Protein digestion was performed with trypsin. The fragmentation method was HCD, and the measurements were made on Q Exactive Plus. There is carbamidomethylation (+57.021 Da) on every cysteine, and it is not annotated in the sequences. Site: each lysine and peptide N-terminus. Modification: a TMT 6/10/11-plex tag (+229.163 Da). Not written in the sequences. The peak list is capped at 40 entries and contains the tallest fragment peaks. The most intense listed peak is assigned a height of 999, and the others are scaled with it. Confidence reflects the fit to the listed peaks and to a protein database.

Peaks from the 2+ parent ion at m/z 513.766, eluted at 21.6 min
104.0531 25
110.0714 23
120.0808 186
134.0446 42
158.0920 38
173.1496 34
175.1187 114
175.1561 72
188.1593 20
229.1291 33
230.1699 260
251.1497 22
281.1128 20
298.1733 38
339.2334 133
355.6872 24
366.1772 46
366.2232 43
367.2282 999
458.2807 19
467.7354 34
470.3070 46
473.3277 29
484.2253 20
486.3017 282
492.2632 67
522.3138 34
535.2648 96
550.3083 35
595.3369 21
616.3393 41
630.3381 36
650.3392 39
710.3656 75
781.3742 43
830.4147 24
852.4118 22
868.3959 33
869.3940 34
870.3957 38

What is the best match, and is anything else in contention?
  FDTGMAR | 99%

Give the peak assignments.
imm. M 104.0531
imm. F 120.0808
y1-NH3 158.0920
y1 175.1187
y2-NH3 229.1291
intact tag 230.1699
b2 492.2632
y5 535.2648
b4 650.3392
b5 781.3742
b6 852.4118